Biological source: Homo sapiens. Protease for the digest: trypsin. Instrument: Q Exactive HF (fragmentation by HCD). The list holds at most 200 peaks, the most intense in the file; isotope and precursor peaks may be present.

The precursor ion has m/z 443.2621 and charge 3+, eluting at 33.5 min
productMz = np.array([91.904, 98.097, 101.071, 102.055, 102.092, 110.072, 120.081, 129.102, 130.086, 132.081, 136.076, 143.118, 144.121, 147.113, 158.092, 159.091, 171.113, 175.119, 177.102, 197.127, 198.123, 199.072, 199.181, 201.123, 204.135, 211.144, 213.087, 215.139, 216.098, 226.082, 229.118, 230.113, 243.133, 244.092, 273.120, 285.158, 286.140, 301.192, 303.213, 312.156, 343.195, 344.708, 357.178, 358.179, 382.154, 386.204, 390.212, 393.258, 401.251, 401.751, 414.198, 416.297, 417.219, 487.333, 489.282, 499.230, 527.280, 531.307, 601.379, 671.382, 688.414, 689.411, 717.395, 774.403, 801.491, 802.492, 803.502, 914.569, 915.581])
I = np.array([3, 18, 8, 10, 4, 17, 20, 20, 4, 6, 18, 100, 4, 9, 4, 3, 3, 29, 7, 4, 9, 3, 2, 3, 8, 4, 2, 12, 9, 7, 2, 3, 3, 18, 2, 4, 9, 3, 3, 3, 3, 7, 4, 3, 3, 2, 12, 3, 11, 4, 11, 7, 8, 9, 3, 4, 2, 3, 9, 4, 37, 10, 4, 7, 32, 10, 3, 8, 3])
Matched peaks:
immonium E	102.06
a1	143.12
a1 iso1	144.12
y1-NH3	158.09
b1	171.11
y1	175.12
internal-LS	201.12
internal-EI-CO	215.14
internal-NE-CO	216.10
internal-NE-H2O	226.08
internal-EI	243.13
internal-NE	244.09
internal-SNA	273.12
b2	285.16
y5 2+	301.19
y2	303.21
y6 2+	344.71
internal-NEI	357.18
a3	386.20
y7 2+	401.25
y7 2+ iso1	401.75
b3	414.20
y3	416.30
y4	487.33
b4	527.28
y5	601.38
y6-NH3	671.38
y6	688.41
y7	801.49
y7 iso1	802.49
y7 iso2	803.50
y8	914.57
y8 iso1	915.58
Top candidate: [+57.0215]-INEILSNALKR (90%)
Chemical formula: C57H102N18O18; Theoretical neutral mass: 1326.7619 Da; Backbone bonds with an ion: 10 of 10; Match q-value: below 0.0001; Taxon: Homo sapiens; Observed mass: 1326.764 Da